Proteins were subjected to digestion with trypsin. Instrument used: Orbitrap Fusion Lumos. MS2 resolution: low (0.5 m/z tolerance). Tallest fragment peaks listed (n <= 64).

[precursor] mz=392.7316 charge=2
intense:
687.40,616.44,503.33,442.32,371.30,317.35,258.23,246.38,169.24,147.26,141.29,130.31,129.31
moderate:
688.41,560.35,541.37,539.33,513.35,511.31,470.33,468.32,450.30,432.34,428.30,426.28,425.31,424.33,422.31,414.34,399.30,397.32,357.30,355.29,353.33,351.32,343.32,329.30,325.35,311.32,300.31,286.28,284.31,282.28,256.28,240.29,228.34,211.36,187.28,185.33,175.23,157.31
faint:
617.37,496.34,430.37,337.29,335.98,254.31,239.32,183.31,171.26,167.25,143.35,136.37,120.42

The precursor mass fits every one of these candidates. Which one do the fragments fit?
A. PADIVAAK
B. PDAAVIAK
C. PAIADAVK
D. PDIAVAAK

Best fit: C

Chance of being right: 99%
Fragment matches: a2 141.29, y1 147.26, b2 169.24, y2-H2O 228.34, y2 246.38, a3 254.31, b3 282.28, y3-NH3 300.31, y3 317.35, a4 325.35, b4 353.33, y4-H2O 414.34, y4 432.34, b5-H2O 450.30, b5 468.32, y5 503.33, b6 539.33, y6 616.44, y6 isotope 617.37, y7 687.40, y7 isotope 688.41